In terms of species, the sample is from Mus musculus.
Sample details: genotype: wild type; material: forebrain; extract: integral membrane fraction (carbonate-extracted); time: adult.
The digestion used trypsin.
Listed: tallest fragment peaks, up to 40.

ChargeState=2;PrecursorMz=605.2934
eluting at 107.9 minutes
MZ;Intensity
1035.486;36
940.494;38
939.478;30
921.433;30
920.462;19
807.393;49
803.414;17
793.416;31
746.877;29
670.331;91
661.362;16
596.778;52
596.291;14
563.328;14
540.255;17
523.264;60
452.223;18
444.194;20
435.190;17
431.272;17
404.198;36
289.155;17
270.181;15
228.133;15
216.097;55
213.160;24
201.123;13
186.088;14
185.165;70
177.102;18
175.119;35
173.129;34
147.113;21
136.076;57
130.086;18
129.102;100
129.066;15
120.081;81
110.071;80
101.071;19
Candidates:
  (fo)-FLNHFANYR, probability 85%
Mods: formylation on the N-terminus | Molecular formula: C57H76N16O14 | Theoretical neutral mass: 1208.5727 Da | Mass error: -0.4 ppm | Explained intensity: 49% | Bond coverage: 6 of 8 | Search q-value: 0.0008 | Neutral mass: 1208.572 Da | Order taken from the database: F1-L2, N7-Y8
Assigned peaks: {"110.07": "H immonium", "120.08": "F immonium", "136.08": "Y immonium", "175.12": "y1", "186.09": "int AN", "228.13": "int LN", "289.16": "b2", "404.20": "y6^2+", "452.22": "y3", "523.26": "y4", "540.26": "b4", "596.29": "prec-18^2+", "596.78": "prec-17^2+", "670.33": "y5", "807.39": "y6", "921.43": "y7"}